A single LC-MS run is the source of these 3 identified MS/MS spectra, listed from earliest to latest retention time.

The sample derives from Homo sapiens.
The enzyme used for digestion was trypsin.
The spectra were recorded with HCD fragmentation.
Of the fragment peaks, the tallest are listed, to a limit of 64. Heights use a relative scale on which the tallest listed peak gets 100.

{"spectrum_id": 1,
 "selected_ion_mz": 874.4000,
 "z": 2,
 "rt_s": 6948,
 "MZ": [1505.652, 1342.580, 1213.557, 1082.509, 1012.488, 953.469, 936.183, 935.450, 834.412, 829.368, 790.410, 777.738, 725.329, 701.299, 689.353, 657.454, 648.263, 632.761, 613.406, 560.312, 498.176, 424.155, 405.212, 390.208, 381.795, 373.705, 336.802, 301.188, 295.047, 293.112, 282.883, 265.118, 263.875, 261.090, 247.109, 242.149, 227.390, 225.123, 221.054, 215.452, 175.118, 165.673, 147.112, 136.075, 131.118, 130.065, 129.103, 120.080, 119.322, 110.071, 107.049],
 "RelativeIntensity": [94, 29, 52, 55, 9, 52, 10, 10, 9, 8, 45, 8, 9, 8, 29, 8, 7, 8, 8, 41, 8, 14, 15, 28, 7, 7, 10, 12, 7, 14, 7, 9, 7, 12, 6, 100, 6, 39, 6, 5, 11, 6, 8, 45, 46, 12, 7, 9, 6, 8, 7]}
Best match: IQYEMEYTEGISQR as its M+1 isotope
Est. probability: 0.90
Competing matches: none
Chemical formula: C75H115N19O27S
Precursor neutral mass: 1746.785 Da (M+1 peak)
Assignments:
immonium Y	136.075
y1	175.118
b2-17	225.123
b2	242.149
int. YT-18	247.109
int. EM	261.090
int. YT	265.118
int. YE	293.112
y3	390.208
b3	405.212
int. YEM	424.155
y5	560.312
b5-17	648.263
y6	689.353
y7	790.410
y8-18	935.450
y8	953.469
y9	1082.509
y10	1213.557
y11	1342.580
y12	1505.652

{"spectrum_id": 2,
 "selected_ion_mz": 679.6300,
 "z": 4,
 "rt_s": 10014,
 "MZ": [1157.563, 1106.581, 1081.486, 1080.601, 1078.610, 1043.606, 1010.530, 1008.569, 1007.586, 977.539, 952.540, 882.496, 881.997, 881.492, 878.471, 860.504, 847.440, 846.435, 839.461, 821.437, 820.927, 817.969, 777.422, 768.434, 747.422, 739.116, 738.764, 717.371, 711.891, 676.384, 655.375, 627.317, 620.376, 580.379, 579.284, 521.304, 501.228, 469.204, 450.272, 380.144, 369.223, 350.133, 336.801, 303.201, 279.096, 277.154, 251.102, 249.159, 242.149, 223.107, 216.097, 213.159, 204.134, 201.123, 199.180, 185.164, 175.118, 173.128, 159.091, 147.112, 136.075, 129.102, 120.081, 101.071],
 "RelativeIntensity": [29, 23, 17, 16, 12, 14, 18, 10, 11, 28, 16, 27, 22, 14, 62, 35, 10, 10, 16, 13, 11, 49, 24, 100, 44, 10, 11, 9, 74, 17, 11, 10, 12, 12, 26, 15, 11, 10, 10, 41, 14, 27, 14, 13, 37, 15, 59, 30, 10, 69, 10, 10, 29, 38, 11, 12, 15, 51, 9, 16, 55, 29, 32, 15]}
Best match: GDTNIKPILQVINIRPITTGNSPPR as its M+1 isotope
Est. probability: 0.90
Competing matches: none
Chemical formula: C119H204N36O36
Precursor neutral mass: 2714.491 Da (M+1 peak)
Assignments:
immonium Q	101.071
y1	175.118
y3	369.223
b5	501.228
y6	627.317
y13(2+)	711.891
y14(2+)	768.434
y15(2+)	817.969
b8	839.461
y16(2+)	881.997
y16(2+) isotope	882.496
b9	952.540
y19(2+)	1043.606
b10	1080.601

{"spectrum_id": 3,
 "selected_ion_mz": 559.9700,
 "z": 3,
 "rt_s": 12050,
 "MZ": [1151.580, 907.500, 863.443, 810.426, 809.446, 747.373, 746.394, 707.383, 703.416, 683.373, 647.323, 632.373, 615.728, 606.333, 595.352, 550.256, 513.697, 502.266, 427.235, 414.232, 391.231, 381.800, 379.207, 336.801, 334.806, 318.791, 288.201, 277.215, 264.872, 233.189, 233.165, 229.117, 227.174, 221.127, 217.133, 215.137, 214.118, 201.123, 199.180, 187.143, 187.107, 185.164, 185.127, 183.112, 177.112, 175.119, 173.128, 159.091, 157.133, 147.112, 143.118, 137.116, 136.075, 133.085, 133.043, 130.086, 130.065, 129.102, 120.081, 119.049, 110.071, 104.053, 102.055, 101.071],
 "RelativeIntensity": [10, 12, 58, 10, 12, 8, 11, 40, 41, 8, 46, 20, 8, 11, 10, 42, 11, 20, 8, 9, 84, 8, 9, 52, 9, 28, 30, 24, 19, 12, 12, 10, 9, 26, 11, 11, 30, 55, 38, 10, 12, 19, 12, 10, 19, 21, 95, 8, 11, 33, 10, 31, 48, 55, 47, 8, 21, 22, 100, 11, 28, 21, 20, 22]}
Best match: TVVNISSLC[Carbamidomethyl]ALQPFK as its M+1 isotope
Est. probability: 0.90
Competing matches: none
Chemical formula: C75H125N19O22S
Precursor neutral mass: 1676.888 Da (M+1 peak)
Assignments:
immonium Q	101.071
immonium F	120.081
y1-18	129.102
y1-17	130.086
immonium C(cam)	133.043
y1	147.112
a2	173.128
b2-18	183.112
b2	201.123
y3	391.231
b4	414.232
y4-17	502.266
y5	632.373
b7-18	683.373
y6	703.416
y7	863.443